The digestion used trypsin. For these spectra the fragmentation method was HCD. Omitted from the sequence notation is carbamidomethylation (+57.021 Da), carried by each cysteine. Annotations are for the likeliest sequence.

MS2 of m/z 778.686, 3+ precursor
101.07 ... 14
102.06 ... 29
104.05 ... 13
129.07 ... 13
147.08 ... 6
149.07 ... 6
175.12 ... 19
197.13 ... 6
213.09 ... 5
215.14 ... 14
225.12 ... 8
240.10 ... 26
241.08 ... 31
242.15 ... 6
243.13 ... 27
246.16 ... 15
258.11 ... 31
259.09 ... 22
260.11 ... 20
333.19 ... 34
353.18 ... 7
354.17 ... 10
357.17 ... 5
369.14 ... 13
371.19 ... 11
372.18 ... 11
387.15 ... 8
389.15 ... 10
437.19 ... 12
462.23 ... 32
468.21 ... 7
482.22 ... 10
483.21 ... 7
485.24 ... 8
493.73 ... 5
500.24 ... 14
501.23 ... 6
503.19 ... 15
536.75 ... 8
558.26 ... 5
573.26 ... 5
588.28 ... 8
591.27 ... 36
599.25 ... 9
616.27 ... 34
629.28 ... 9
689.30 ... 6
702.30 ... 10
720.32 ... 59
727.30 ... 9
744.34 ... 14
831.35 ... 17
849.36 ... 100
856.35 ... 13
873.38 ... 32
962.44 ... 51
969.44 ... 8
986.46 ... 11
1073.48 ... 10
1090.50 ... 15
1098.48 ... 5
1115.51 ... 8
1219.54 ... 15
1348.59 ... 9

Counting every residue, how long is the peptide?
Residues: 19.

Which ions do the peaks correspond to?
101.07 Imm-Q; 102.06 Imm-E; 104.05 Imm-M; 175.12 y1; 215.14 int. EL-CO; 225.12 int. EL-H2O; 241.08 int. EE-H2O; 242.15 int. IQ; 243.13 int. EL; 246.16 y2; 258.11 int. QQ[Deamidated]; 259.09 int. EE; 260.11 b2; 333.19 y3; 353.18 int. IQE-H2O; 357.17 int. Q[Deamidated]NI; 369.14 int. EEQ-H2O; 371.19 int. IQE; 387.15 int. EEQ; 389.15 b3; 462.23 y4; 485.24 int. QQ[Deamidated]NI; 500.24 int. QELE; 503.19 b4; 536.75 y9-H2O++; 573.26 y5-H2O; 588.28 a5; 591.27 y5; 599.25 b5-NH3; 616.27 b5; 702.30 y6-H2O; 720.32 y6; 727.30 b6-NH3; 744.34 b6; 831.35 y7-H2O; 849.36 y7; 856.35 b7-NH3; 873.38 b7; 962.44 y8; 969.44 b8-NH3; 986.46 b8; 1073.48 y9-NH3; 1090.50 y9; 1098.48 b9-NH3; 1115.51 b9; 1219.54 y10; 1348.59 y11

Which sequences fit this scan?
* MQQ[Deamidated]NIQELEEQLEEEESAR	90%

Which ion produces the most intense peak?
Ion: y7. m/z: 849.36. Corresponds to the last 7 residues (EEEESAR), charge 1+.